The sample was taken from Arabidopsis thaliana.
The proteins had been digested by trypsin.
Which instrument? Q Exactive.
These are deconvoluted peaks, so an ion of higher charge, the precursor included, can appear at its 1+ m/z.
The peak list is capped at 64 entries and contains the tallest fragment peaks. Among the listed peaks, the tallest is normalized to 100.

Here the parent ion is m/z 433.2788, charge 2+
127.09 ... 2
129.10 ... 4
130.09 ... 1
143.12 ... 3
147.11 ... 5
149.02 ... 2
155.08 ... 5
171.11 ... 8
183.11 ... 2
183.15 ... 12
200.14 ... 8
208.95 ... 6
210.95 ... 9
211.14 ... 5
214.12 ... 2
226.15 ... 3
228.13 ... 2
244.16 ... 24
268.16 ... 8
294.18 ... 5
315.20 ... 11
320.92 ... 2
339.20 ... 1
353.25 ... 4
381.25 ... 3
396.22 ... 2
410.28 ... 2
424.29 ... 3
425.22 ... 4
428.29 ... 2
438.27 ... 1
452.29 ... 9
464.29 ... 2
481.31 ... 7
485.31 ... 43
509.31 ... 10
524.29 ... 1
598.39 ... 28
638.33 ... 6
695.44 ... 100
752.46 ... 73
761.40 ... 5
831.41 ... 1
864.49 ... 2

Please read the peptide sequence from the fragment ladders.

From precursor m/z 433.2788 and charge 2+, the neutral mass comes to 864.543 Da.

We read the y series from the C-terminus, starting from water plus a proton (19.018):
y1 147.11: +128.09 = K
y2 244.16: +97.05 = P
y3 315.20: +71.04 = A
y4 428.29: +113.09 = L/I
y5 485.31: +57.02 = G
y6 598.39: +113.08 = L/I
y7 695.44: +97.05 = P
y8 752.46: +57.02 = G
Step from the final y ion to the whole peptide (MH+): 113.09 = L/I

From the N-terminus, the b series, with one proton (1.007) as its origin:
b2 171.11: +170.10 = perhaps A + V, or G + L/I (order unknown)
b3 268.16: +97.05 = P
b4 381.25: +113.09 = L/I
b5 438.27: +57.02 = G

Matched peptide: IGPLGLAPK. Calculated mass: 864.543 Da. The mass differences alone cannot distinguish L from I.

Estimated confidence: 99%
Fragment matches: 127.09 int. GP-CO; 129.10 y1-H2O; 130.09 y1-NH3; 143.12 a2; 147.11 y1; 155.08 int. GP; 171.11 b2; 183.15 int. PL-CO; 211.14 int. PL; 226.15 y2-H2O; 244.16 y2; 268.16 b3; 315.20 y3; 339.20 int. GLAP; 353.25 a4; 381.25 b4; 410.28 y4-H2O; 428.29 y4; 438.27 b5; 452.29 int. PLGLA; 485.31 y5; 598.39 y6; 695.44 y7; 752.46 y8